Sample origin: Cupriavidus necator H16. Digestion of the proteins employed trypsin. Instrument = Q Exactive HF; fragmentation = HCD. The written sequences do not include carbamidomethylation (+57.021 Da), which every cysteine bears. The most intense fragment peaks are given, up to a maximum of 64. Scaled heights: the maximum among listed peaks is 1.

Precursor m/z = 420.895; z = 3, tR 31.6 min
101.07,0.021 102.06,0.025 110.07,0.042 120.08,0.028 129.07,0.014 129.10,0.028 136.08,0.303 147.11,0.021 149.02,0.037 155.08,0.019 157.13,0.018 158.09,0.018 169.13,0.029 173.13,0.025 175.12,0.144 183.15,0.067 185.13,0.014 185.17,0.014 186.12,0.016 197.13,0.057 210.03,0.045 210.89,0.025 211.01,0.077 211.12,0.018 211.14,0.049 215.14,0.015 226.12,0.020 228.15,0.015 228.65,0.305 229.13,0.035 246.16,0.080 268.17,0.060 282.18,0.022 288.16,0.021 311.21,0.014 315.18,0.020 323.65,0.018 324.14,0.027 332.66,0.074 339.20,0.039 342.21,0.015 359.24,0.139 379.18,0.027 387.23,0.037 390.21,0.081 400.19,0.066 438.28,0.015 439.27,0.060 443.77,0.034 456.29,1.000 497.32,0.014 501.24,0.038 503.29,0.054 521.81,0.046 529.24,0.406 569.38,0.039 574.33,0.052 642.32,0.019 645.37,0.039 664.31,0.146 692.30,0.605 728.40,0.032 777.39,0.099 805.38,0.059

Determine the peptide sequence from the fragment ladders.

Given a precursor m/z of 420.895 and a charge of 3+, the neutral mass equals 1259.663 Da.

y ladder as read from the C-terminus, with water plus a proton (19.018) as the base:
y1 175.12: +156.10 = R
y2 246.16: +71.04 = A
y3 359.24: +113.08 = L/I
y4 456.29: +97.05 = P
y5 569.38: +113.09 = L/I
How far from the last y ion to MH+? 691.29 = a gap, not read here

b ladder (N-terminus first), start = proton (1.007):
b2 228.15: +227.14 = a mass that would fit A + R, or L/I + N, or Q + V
b4 400.19: +172.04 = a mass that would fit D + G
b5 529.24: +129.05 = E
b6 692.30: +163.06 = Y
b7 805.38: +113.08 = L/I

Together the steps give [227.14][172.04]EYLPLAR, with each open stretch written as its mass. Leu and Ile weigh the same, so both are written L.

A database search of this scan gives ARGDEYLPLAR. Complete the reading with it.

- AR: calculated 227.138, observed 227.14
- GD: calculated 172.048, observed 172.04
Whole peptide: calculated 1259.662 Da, measured 1259.663.

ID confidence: 99%
Fragment matches: y_1 175.12 | y_2 246.16 | y_3 359.24 | y_4 456.29 | y_4^2 228.65 | y_5 569.38 | b_2 228.15 | b_4 400.19 | b_5 529.24 | b_6 692.30 | b_7 805.38 | y_1-NH3 158.09 | y_2-NH3 229.13 | y_3-NH3 342.21 | y_4-H2O 438.28 | y_4-NH3 439.27 | b_2-NH3 211.12 | a_5 501.24 | a_6 664.31 | a_7 777.39 | int. LA-CO 157.13 | int. LP-CO 183.15 | int. LA 185.13 | int. LP 211.14 | int. PLA 282.18 | E immonium 102.06 | Y immonium 136.08